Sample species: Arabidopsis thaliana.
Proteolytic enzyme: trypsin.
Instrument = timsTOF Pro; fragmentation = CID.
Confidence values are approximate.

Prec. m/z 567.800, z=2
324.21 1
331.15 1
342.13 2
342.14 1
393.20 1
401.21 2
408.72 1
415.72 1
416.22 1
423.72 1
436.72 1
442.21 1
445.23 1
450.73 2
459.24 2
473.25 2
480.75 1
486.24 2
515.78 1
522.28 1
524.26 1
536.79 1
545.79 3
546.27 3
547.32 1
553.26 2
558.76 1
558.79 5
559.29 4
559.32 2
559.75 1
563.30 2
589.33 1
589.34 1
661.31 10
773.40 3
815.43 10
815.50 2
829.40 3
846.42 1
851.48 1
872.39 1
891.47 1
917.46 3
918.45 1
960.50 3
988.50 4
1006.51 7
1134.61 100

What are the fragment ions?
589.33	y5
815.43	y7 +PE
546.27	b4
661.31	b5 +D
331.15	b5^2
846.42	b6 +K(cam)
423.72	b6^2
917.46	b7 +A
988.50	b8 +A
829.40	b6-17
450.73	b7-17^2
486.24	b8-17^2
960.50	a8
558.79	p-18^2
559.29	p-17^2
1134.61	p
342.14	int. PED

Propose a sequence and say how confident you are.
YRPEDK(cam)AAK (confidence 0.90)

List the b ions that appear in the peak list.
b4, b5, b6, b7 and b8.

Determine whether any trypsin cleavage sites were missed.
No, none.